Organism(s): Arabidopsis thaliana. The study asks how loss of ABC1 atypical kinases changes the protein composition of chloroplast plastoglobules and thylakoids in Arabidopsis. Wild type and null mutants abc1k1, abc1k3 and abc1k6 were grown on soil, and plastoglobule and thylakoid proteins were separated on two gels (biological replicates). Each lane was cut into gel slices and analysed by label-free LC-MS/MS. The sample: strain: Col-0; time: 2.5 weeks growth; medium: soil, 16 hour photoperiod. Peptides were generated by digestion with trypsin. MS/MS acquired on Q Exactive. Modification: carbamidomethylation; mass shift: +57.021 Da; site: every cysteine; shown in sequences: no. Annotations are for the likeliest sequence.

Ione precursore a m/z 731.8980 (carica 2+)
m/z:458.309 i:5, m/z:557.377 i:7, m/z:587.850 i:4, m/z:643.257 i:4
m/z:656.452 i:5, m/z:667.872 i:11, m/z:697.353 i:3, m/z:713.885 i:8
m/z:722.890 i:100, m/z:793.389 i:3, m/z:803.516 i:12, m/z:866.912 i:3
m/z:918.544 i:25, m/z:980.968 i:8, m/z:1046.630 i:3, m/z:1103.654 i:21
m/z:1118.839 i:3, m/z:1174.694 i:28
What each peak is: 458.309 [y4]; 557.377 [y5]; 656.452 [y6]; 803.516 [y7]; 918.544 [y8]; 1046.630 [y9]; 1103.654 [y10]; 1174.694 [y11]; 587.850 [y11^2]; 667.872 [y12^2]; 643.257 [b6-NH3]; 722.890 [prec-H2O^2]
Matches:
  QCAGKDFVVLVAR | 99%
Modified residues: only the fixed ones | Chemical formula: C64H107N19O18S | Calculated monoisotopic mass: 1461.7762 Da | Error: +3.6 ppm | Share of listed intensity explained: 89% | Bond coverage: 9 of 12 | Observed mass: 1461.781 Da | Order not shown by the fragments: L10-R13